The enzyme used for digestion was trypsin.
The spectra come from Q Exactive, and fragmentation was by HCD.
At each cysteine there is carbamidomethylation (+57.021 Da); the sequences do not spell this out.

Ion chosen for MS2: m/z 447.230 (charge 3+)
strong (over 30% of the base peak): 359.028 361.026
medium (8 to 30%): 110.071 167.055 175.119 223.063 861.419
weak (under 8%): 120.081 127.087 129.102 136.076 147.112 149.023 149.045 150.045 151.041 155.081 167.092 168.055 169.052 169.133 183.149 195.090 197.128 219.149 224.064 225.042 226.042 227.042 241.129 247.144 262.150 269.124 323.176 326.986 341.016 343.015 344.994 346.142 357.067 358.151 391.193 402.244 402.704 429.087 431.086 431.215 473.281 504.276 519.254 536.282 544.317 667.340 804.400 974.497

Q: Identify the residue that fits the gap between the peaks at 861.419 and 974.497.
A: Peak-to-peak difference 113.078; matches leucine or isoleucine (L/I), residue mass 113.084.

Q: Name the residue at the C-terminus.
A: R (arginine).

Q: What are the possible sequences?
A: PGNPIGHYITDR
Chance of being right: 99%

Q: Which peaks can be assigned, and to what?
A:
175.12,y1 +R
391.19,y3 +TD
504.28,y4 +I
667.34,y5 +Y
804.40,y6 +H
402.70,y6++
861.42,y7 +G
431.22,y7++
974.50,y8 +I
155.08,b2 +PG
269.12,b3 +N
536.28,b6 +PIG
519.25,b6-NH3
127.09,a2
241.13,a3
358.15,internal GHY
110.07,H immonium
136.08,Y immonium